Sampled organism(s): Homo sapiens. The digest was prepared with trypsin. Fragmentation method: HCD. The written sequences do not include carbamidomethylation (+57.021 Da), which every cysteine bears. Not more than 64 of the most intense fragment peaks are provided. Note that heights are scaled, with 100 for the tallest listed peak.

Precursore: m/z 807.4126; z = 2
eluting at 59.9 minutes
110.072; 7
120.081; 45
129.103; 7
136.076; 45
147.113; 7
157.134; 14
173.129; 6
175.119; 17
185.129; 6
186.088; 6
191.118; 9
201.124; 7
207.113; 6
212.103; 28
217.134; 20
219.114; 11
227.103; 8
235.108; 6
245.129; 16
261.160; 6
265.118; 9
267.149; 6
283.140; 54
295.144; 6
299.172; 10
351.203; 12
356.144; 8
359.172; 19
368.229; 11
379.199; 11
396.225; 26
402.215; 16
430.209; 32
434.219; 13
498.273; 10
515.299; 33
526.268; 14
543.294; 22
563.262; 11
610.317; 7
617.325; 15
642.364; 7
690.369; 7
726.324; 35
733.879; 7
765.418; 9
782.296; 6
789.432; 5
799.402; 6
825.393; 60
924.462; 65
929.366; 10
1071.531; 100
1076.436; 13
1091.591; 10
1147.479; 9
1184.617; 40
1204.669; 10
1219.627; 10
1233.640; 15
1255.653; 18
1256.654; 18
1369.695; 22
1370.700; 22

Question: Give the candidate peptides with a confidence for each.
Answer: FPNALFVVYEQMR, probability 0.99

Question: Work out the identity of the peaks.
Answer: 175.119 = y1, 434.219 = y3, 563.262 = y4, 726.324 = y5, 825.393 = y6, 924.462 = y7, 1071.531 = y8, 1184.617 = y9, 1255.653 = y10, 1369.695 = y11, 733.879 = y12^2, 245.129 = b2, 359.172 = b3, 430.209 = b4, 543.294 = b5, 690.369 = b6, 789.432 = b7, 526.268 = b5-17, 217.134 = a2, 402.215 = a4, 515.299 = a5, 157.134 = internal AL-28, 185.129 = internal AL, 186.088 = internal NA, 212.103 = internal PN, 261.160 = internal LF, 283.140 = internal PNA, 299.172 = internal NAL, 396.225 = internal PNAL, 642.364 = internal PNALFV, 120.081 = imm F, 136.076 = imm Y, 1256.654 = y10 isotope, 1370.700 = y11 isotope

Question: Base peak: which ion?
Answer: m/z: 1071.531 | Ion: y8 | Description: the last 8 residues (FVVYEQMR), charge 1+